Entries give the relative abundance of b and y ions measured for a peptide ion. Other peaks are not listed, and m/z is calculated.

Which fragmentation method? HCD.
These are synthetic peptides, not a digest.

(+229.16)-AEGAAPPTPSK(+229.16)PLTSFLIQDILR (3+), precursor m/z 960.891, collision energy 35
175.119 17 y1
288.203 3 y2
301.207 13 b1
401.287 30 y3
430.250 16 b2
487.271 12 b3
516.314 3 y4
558.308 48 b4
629.346 100 b5
644.373 6 y5
726.398 7 b6
733.424 39 b11(2+)
757.457 3 y6
838.493 9 b13(2+)
870.541 4 y7
887.045 7 y13(2+)
889.017 6 b14(2+)
924.499 16 b8
930.561 3 y14(2+)
932.533 6 b15(2+)
979.088 42 y15(2+)
1006.067 6 b16(2+)
1017.609 6 y8
1029.612 6 y16(2+)
1062.609 9 b17(2+)
1078.138 10 y17(2+)
1104.641 13 y9
1108.584 3 b10
1119.151 4 b18(2+)
1126.664 65 y18(2+)
1162.183 7 y19(2+)
1197.702 1 y20(2+)
1205.689 10 y10
1226.212 6 y21(2+)
1240.694 10 b20(2+)
1290.734 4 y22(2+)
1297.236 1 b21(2+)
1318.773 4 y11
1353.778 4 b22(2+)
1415.826 59 y12
1465.842 1 b11
1860.116 3 y14
1957.168 6 y15

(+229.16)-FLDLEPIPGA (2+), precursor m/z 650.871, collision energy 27
244.129 100 y3
454.266 2 y5
605.350 3 b3
718.434 3 b4
847.476 22 b5
944.529 6 b6
1057.613 62 b7

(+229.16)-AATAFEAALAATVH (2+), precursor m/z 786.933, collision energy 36
156.077 100 y1
255.145 21 y2
301.207 7 b1
356.193 9 y3
372.244 7 b2
427.230 6 y4
473.292 8 b3
498.267 4 y5
544.329 17 b4
611.351 1 y6
691.398 13 b5
820.440 21 b6
891.477 20 b7
962.514 40 b8
1075.599 14 b9
1146.636 11 b10
1217.673 5 b11
1318.720 2 b12

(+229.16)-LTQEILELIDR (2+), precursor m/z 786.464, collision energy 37
175.119 100 y1
290.146 7 y2
343.254 42 b1
403.230 5 y3
444.302 17 b2
516.314 32 y4
572.361 13 b3
645.357 7 y5
701.403 51 b4
758.441 12 y6
814.487 45 b5
871.525 18 y7
927.571 24 b6
1000.567 12 y8
1056.614 45 b7
1128.626 13 y9
1169.698 16 b8
1229.674 40 y10
1282.782 4 b9
1397.809 19 b10

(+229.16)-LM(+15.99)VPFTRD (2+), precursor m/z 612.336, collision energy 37
134.045 3 y1
290.146 21 y2
343.254 98 b1
391.194 10 y3
490.290 52 b2
538.262 5 y4
589.358 77 b3
635.315 100 y5
686.411 3 b4
734.383 39 y6
833.479 23 b5
881.419 15 y7
934.527 8 b6

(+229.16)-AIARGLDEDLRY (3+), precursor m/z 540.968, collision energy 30
182.081 2 y1
301.207 1 b1
321.218 5 b4(2+)
338.182 1 y2
414.291 1 b2
451.266 47 y3
463.785 21 b7(2+)
485.328 2 b3
528.306 4 b8(2+)
566.293 2 y4
585.819 100 b9(2+)
642.361 3 b10(2+)
695.336 4 y5
810.363 2 y6
980.468 1 y8

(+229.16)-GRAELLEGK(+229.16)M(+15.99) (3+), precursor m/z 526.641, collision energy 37
166.053 26 y1
222.150 21 b2(2+)
257.669 8 b3(2+)
322.190 92 b4(2+)
378.732 34 b5(2+)
435.274 50 b6(2+)
499.795 100 b7(2+)
528.306 26 b8(2+)
580.333 34 y3
643.372 37 b4
709.375 29 y4
756.457 21 b5
822.459 16 y5
869.541 24 b6
935.543 8 y6
998.583 29 b7
1055.605 32 b8

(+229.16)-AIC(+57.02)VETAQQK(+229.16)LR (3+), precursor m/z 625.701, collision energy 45
175.119 56 y1
288.203 9 y2
301.207 91 b1
323.234 1 y3(2+)
387.263 2 y4(2+)
414.291 75 b2
451.293 1 y5(2+)
486.811 4 y6(2+)
537.335 8 y7(2+)
574.322 100 b3
601.856 3 y8(2+)
651.391 4 y9(2+)
673.390 38 b4
731.406 8 y10(2+)
773.519 7 y4
787.948 4 y11(2+)
794.450 2 b10(2+)
802.433 40 b5
850.992 2 b11(2+)
901.578 11 y5
903.481 14 b6
972.615 15 y6
974.518 8 b7
1073.663 19 y7
1102.576 5 b8
1202.705 22 y8
1230.635 3 b9
1301.774 13 y9
1461.805 11 y10
1574.889 1 y11

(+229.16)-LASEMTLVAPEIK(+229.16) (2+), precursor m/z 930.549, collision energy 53
343.254 100 b1
376.276 31 y1
414.291 59 b2
489.360 11 y2
501.323 43 b3
618.402 2 y3
630.366 67 b4
715.455 4 y4
761.406 25 b5
786.492 1 y5
862.454 12 b6
975.538 1 b7

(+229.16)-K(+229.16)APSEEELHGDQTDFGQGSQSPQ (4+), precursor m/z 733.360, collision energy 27
147.076 11 y1
244.129 100 y2
331.161 19 y3
459.220 1 y4
593.981 2 b12(3+)
603.273 3 y6
615.343 3 b7(2+)
627.663 2 b13(3+)
666.006 13 b14(3+)
671.885 4 b8(2+)
715.028 8 b15(3+)
734.036 53 b16(3+)
740.414 8 b9(2+)
776.722 21 b17(3+)
788.353 2 y8
795.729 17 b18(3+)
824.740 17 b19(3+)
826.438 3 b11(2+)
867.426 20 b20(3+)
896.436 34 b21(3+)
998.505 8 b14(2+)
1072.039 5 b15(2+)
1100.550 2 b16(2+)
1164.579 4 b17(2+)
1193.090 2 b18(2+)
1236.606 1 b19(2+)

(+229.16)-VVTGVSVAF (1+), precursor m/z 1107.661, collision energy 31
237.123 3 y2
329.239 80 b1
428.307 84 b2
529.355 51 b3
586.376 92 b4
680.361 1 y7
685.445 95 b5
772.477 100 b6
779.430 1 y8
871.545 39 b7
942.582 39 b8

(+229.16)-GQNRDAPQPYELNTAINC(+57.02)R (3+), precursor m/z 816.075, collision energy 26
175.119 6 y1
335.150 6 y2
343.201 8 b4(2+)
400.714 100 b5(2+)
436.233 10 b6(2+)
449.193 5 y3
548.788 48 b8(2+)
562.277 8 y4
597.315 5 b9(2+)
633.314 11 y5
675.827 19 y11(2+)
678.847 18 b10(2+)
734.361 9 y6
743.368 34 b11(2+)
788.383 5 y13(2+)
799.910 23 b12(2+)
800.421 23 b5
848.404 12 y7
856.931 13 b13(2+)
907.455 7 b14(2+)
942.974 12 b15(2+)
961.488 12 y8
999.516 7 b16(2+)
1090.531 7 y9
1096.570 7 b8
1136.552 5 b18(2+)
1350.647 10 y11
1646.796 6 y14

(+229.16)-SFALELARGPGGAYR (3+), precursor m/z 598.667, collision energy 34
175.119 100 y1
509.283 100 y10(2+)
535.308 67 b3
559.332 67 b8(2+)
620.315 33 y6
648.392 33 b4
677.337 100 y7
728.909 67 b13(2+)
777.434 100 b5
810.441 33 b14(2+)

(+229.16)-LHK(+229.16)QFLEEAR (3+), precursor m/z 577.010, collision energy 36
175.119 52 y1
246.156 100 y2
343.254 26 b1
375.199 17 y3
419.289 18 b3(2+)
480.313 11 b2
483.318 23 b4(2+)
504.241 7 y4
556.853 30 b5(2+)
613.395 24 b6(2+)
617.325 11 y5
625.359 16 y8(2+)
677.916 54 b7(2+)
693.888 43 y9(2+)
742.437 68 b8(2+)
764.394 13 y6
777.956 26 b9(2+)
892.452 16 y7
1249.710 2 y8